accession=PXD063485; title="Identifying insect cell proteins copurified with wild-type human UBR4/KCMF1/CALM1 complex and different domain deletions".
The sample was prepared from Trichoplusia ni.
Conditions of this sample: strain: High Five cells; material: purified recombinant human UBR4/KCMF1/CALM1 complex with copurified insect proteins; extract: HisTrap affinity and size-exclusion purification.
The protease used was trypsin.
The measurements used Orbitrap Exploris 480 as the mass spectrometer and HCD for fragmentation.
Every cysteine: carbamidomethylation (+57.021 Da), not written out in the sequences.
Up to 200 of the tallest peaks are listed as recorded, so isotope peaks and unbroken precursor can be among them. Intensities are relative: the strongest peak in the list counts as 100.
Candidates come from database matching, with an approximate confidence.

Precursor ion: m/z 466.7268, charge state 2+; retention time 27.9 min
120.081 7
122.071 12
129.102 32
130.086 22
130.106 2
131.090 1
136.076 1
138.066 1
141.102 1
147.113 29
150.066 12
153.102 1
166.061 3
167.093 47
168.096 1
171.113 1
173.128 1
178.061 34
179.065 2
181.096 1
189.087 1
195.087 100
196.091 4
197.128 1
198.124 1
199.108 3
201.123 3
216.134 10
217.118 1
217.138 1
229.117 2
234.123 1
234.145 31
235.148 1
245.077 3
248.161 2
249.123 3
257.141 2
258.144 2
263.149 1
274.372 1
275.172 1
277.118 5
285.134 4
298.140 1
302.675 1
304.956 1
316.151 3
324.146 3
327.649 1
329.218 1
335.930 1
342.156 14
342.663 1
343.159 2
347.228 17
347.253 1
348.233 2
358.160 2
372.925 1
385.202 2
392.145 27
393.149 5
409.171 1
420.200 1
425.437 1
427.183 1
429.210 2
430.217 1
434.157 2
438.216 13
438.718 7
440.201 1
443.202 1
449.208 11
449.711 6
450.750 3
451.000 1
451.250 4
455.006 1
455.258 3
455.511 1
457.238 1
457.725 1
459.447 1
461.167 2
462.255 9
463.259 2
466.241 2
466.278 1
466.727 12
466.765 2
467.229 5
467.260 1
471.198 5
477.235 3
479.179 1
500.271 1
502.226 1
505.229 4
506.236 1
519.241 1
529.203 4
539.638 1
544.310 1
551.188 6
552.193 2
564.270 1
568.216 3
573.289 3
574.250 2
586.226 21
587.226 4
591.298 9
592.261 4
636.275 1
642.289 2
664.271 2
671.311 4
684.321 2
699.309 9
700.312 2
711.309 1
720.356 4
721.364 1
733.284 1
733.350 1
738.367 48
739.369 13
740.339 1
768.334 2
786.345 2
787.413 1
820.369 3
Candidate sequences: {"GHFEDLSK": 0.99}
Mods: none
Molecular formula: C41H61N11O14
Mass error: -1.0 ppm
Bonds covered: 7 of 7
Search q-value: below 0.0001
Source protein: Protein purity of essence (LOC113494523, A0A7E5VK81)
Ions assigned: imm F 120.081; y1-H2O 129.102; y1-NH3 130.086; y1-H2O isotope 130.106; y1-NH3 isotope 131.090; y1 147.113; a2 167.093; a2 isotope 168.096; internal LS-CO 173.128; b2 195.087; b2 isotope 196.091; internal LS 201.123; y2-H2O 216.134; y2-NH3 217.118; y2-H2O isotope 217.138; internal DL 229.117; y2 234.145; y2 isotope 235.148; internal ED 245.077; internal FE-CO 249.123; internal HF-CO 257.141; internal FE 277.118; internal HF 285.134; internal DLS-H2O 298.140; internal DLS 316.151; b3-H2O 324.146; y3-H2O 329.218; b3 342.156; b3 isotope 343.159; y3 347.228; y3 isotope 348.233; internal EDL 358.160; internal FED 392.145; internal FED isotope 393.149; y7-H2O++ 429.210; y7++ 438.216; y7++ isotope 438.718; a4 443.202; prec-H2O++ 457.725; y4 462.255; y4 isotope 463.259; prec++ 466.727; prec++ isotope 467.229; b4 471.198; internal FEDL 505.229; internal FEDL isotope 506.236; internal HFED 529.203; b5-H2O 568.216; y5-H2O 573.289; b5 586.226; b5 isotope 587.226; y5 591.298; a6 671.311; b6 699.309; b6 isotope 700.312; y6-H2O 720.356; y6-H2O isotope 721.364; y6 738.367; y6 isotope 739.369; b7-H2O 768.334; b7 786.345